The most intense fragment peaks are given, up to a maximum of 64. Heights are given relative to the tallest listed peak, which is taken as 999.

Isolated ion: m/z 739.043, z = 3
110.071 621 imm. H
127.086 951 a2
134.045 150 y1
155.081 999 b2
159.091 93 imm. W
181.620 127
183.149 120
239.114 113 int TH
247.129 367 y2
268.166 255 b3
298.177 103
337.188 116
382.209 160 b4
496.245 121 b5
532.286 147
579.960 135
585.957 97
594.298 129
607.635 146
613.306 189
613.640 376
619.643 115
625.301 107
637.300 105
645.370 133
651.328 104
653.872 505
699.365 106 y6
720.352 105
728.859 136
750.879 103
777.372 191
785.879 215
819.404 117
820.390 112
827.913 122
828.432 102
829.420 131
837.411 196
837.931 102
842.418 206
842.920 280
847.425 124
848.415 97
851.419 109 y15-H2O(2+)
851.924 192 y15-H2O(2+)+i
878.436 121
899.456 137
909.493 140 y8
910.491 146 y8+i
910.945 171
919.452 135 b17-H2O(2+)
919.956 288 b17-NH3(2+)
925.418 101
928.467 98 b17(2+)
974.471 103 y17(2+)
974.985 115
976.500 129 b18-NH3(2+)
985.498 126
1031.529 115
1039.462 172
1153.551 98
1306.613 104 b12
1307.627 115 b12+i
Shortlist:
#1 GPLNNWATHLSDPLHTTIID (strong)
Molecular formula: C99H151N27O31; Share of listed intensity explained: 47%; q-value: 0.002; Neutral mass: 2214.107 Da

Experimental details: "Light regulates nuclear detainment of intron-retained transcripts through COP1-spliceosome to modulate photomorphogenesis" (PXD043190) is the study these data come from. The sample material stems from Arabidopsis thaliana. Experimental condition: genotype: DCS3 overexpression (HA tag); treatment: immunoprecipitation bait DCS3 (HA tag). Protease used: trypsin. Instrument and fragmentation method: Orbitrap Fusion, HCD.